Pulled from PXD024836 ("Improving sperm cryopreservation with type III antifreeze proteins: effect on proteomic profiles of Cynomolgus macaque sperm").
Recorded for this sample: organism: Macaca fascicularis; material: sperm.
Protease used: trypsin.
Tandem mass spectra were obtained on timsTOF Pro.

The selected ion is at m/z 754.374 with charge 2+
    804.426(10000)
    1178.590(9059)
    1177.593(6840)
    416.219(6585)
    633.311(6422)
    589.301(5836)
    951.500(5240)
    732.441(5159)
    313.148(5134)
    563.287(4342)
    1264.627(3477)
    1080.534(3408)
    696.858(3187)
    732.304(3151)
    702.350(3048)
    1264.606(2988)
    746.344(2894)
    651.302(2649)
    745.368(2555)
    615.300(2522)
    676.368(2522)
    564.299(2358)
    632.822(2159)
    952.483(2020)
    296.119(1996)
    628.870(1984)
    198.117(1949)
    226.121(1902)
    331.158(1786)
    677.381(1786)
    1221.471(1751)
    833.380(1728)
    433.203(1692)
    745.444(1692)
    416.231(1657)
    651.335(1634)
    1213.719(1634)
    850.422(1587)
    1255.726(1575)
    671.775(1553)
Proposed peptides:
1. DKSPEFQLFGSPR, high, 99%
PTMs: none
Elemental formula: C68H102N18O21
Intensity explained: 53%
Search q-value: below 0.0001
Observed mass: 1506.733 Da
Marked peaks:
    804.426(10000) (y7)
    1178.590(9059) (y10 iso1)
    1177.593(6840) (y10)
    416.219(6585) (unassigned)
    633.311(6422) (unassigned)
    589.301(5836) (y10++)
    951.500(5240) (y8)
    732.441(5159) (unassigned)
    313.148(5134) (b3-H2O)
    563.287(4342) (y5)
    1264.627(3477) (y11)
    1080.534(3408) (y9)
    696.858(3187) (y12++)
    732.304(3151) (unassigned)
    702.350(3048) (unassigned)
    1264.606(2988) (unassigned)
    746.344(2894) (unassigned)
    651.302(2649) (unassigned)
    745.368(2555) (precursor-H2O++)
    615.300(2522) (unassigned)
    676.368(2522) (y6)
    564.299(2358) (unassigned)
    632.822(2159) (y11++)
    952.483(2020) (unassigned)
    296.119(1996) (unassigned)
    628.870(1984) (unassigned)
    198.117(1949) (unassigned)
    226.121(1902) (b2-H2O)
    331.158(1786) (b3)
    677.381(1786) (unassigned)
    1221.471(1751) (unassigned)
    833.380(1728) (unassigned)
    433.203(1692) (unassigned)
    745.444(1692) (unassigned)
    416.231(1657) (y4)
    651.335(1634) (unassigned)
    1213.719(1634) (unassigned)
    850.422(1587) (unassigned)
    1255.726(1575) (unassigned)
    671.775(1553) (unassigned)